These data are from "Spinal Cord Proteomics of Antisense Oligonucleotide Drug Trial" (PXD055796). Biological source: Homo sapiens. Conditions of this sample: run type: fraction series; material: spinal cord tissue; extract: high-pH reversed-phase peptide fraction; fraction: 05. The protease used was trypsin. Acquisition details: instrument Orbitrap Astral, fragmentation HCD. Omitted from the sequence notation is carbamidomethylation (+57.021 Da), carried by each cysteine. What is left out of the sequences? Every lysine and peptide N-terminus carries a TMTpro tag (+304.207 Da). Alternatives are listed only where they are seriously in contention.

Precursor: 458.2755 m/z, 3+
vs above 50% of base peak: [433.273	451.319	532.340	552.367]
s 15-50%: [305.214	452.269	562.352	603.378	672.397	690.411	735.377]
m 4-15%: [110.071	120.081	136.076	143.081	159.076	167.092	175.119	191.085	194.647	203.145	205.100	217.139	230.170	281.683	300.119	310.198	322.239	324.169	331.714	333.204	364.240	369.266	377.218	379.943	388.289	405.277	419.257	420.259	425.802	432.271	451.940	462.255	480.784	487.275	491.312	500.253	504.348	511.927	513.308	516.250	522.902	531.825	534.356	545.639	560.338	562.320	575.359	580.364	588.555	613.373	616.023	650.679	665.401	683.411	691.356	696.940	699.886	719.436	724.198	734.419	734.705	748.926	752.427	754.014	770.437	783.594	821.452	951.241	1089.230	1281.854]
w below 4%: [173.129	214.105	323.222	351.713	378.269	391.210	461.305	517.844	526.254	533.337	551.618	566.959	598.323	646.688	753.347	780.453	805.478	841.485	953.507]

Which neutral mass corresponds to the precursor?
M = (m/z − 1.00728) × 3 = 1371.805 Da.

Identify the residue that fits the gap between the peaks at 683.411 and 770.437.
The separation is 87.026, consistent with serine (S) at residue mass 87.032.

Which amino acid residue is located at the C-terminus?
K (lysine).

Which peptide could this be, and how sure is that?
QVASMTK, probability 0.99

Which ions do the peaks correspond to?
b_1 433.273, y_1 451.319, y_2 552.367, b_2 532.340, b_4 690.411, b_3 603.378, prec-H2O+++ 452.269, whole tag 305.214, b_4-H2O 672.397, y_3-H2O 665.401, y_3-H2O++ 333.204, a_1 405.277, a_2 504.348, y_4 770.437, y_3 683.411, y_2-H2O 534.356, b_5 821.452, y_4-H2O 752.427, int(AS) 159.076, y_5 841.485